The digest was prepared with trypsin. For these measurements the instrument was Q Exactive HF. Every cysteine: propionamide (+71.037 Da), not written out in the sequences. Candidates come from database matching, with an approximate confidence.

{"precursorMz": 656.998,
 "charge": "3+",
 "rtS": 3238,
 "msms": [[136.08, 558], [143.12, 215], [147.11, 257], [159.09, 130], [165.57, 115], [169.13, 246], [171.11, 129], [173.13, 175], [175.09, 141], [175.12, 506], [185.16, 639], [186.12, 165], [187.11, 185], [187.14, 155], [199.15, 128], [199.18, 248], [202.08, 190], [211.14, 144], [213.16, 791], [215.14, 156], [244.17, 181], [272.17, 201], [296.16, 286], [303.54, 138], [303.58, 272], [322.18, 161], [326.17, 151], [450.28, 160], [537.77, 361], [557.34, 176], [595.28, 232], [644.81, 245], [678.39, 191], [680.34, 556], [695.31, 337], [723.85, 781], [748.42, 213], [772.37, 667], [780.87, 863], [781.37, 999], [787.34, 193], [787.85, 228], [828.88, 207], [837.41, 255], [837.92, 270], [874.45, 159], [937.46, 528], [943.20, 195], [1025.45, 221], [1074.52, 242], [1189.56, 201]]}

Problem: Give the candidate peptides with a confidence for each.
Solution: [Gln->pyro-Glu]-QALLNSAVDHGSDEVKFR [99%]

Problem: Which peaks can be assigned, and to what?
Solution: [(143.12, "int. AV-CO"), (171.11, "int. AV"), (175.12, "y1"), (202.08, "int. NS"), (296.16, "b3"), (322.18, "y2"), (450.28, "y3"), (537.77, "y9 2+"), (595.28, "y10 2+"), (644.81, "y11 2+"), (678.39, "y5"), (680.34, "y12 2+"), (723.85, "y13 2+"), (772.37, "y14-NH3 2+"), (780.87, "y14 2+"), (837.41, "y15 2+"), (937.46, "y8"), (1074.52, "y9"), (1189.56, "y10")]

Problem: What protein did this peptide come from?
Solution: T-complex protein 1 subunit beta (CCT2, Q3ZBH0), residues 139 to 156.